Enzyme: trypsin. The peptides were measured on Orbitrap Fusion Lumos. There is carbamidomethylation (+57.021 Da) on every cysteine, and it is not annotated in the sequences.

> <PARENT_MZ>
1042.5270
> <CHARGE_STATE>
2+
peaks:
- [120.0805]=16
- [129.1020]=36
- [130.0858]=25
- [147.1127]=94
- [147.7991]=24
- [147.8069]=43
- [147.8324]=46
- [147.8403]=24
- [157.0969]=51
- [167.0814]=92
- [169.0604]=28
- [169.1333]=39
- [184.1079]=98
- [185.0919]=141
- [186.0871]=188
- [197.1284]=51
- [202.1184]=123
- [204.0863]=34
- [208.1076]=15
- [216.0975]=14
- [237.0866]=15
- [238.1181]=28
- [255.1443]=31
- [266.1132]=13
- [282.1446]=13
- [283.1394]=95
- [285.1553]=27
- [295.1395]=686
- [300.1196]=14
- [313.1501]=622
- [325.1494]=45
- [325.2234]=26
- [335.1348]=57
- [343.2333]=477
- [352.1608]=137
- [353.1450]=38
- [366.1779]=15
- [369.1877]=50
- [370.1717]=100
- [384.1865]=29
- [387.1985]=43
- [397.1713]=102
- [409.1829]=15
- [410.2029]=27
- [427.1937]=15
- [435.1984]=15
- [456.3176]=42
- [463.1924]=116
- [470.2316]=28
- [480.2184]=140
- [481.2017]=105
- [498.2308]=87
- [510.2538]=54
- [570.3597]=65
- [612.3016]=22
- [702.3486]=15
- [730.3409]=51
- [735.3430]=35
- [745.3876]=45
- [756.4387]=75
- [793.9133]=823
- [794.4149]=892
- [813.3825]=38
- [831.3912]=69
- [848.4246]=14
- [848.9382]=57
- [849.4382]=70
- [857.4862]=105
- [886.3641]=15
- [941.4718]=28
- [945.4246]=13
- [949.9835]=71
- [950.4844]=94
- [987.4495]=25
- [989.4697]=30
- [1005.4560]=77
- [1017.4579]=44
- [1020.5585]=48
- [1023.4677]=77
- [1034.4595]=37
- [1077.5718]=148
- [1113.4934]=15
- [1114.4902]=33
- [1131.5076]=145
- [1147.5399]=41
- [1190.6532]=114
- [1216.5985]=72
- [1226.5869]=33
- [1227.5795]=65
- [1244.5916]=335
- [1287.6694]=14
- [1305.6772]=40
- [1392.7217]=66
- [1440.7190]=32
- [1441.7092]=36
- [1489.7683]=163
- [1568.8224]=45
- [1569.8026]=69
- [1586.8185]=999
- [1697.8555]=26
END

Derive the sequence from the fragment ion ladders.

Given a precursor m/z of 1042.5270 and a charge of 2+, the neutral mass equals 2083.039 Da.

Reading from the C-terminal end, the y series starts at water plus a proton (19.018):
y1 147.1127: +128.0949 = K
y3 343.2333: +196.1206 = tentatively P + V, order unknown
y4 456.3176: +113.0843 = L/I
y5 570.3597: +114.0421 = N
y6 756.4387: +186.0790 = W
y7 857.4862: +101.0475 = T
y8 1020.5585: +163.0723 = Y
y9 1077.5718: +57.0133 = G
y10 1190.6532: +113.0814 = L/I
y11 1305.6772: +115.0240 = D
y12 1392.7217: +87.0445 = S
y13 1489.7683: +97.0466 = P
y14 1586.8185: +97.0502 = P
From: last y ion; to: whole peptide (MH+); difference: 497.23 = a stretch that the mass alone does not identify

b ladder (N-terminus first), start = proton (1.007):
b2 186.0871: +185.0798 = tentatively A + N, or G + Q, order unknown
b3 283.1394: +97.0523 = P
b4 370.1717: +87.0323 = S
b5 498.2308: +128.0591 = Q

That gives [185.0798 Da]PSQPPSDLGYTWNL[196.1206 Da]K; these steps do not settle the rest. Each L may be isoleucine.

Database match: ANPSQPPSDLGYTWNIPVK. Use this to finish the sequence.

185.0798 Da is AN, whose residues add up to 185.080.
196.1206 Da is PV, whose residues add up to 196.121.
Its calculated mass is 2083.037 Da, and the precursor gives 2083.039.

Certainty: 0.99
Peak annotations:
| m/z | ion |
|---|---|
| 147.11 | y1 |
| 343.23 | y3 |
| 456.32 | y4 |
| 570.36 | y5 |
| 756.44 | y6 |
| 857.49 | y7 |
| 1020.56 | y8 |
| 1077.57 | y9 |
| 1190.65 | y10 |
| 1305.68 | y11 |
| 1392.72 | y12 |
| 1489.77 | y13 |
| 745.39 | y13++ |
| 1586.82 | y14 |
| 793.91 | y14++ |
| 949.98 | y17++ |
| 186.09 | b2 |
| 283.14 | b3 |
| 370.17 | b4 |
| 498.23 | b5 |
| 129.10 | y1-H2O |
| 130.09 | y1-NH3 |
| 325.22 | y3-H2O |
| 1287.67 | y11-H2O |
| 1568.82 | y14-H2O |
| 1569.80 | y14-NH3 |
| 1697.86 | y15-NH3 |
| 848.94 | y15-H2O++ |
| 941.47 | y17-NH3++ |
| 169.06 | b2-NH3 |
| 266.11 | b3-NH3 |
| 352.16 | b4-H2O |
| 353.15 | b4-NH3 |
| 480.22 | b5-H2O |
| 481.20 | b5-NH3 |
| 989.47 | b10-H2O |
| 255.14 | a3 |
| 470.23 | a5 |
| 157.10 | internal PS-CO |
| 167.08 | internal PS-H2O |
| 169.13 | internal PV-CO |
| 185.09 | internal PS |
| 197.13 | internal PV |
| 216.10 | internal SQ |
| 282.14 | internal PPS |
| 295.14 | internal PSQ-H2O |
| 300.12 | internal PSD |
| 313.15 | internal PSQ |
| 397.17 | internal PPSD |
| 410.20 | internal PSQP |
| 427.19 | internal NPSQ |
| 510.25 | internal PPSDL |
| 794.41 | y14++ isotope |
| 849.44 | y15-H2O++ isotope |
| 950.48 | y17++ isotope |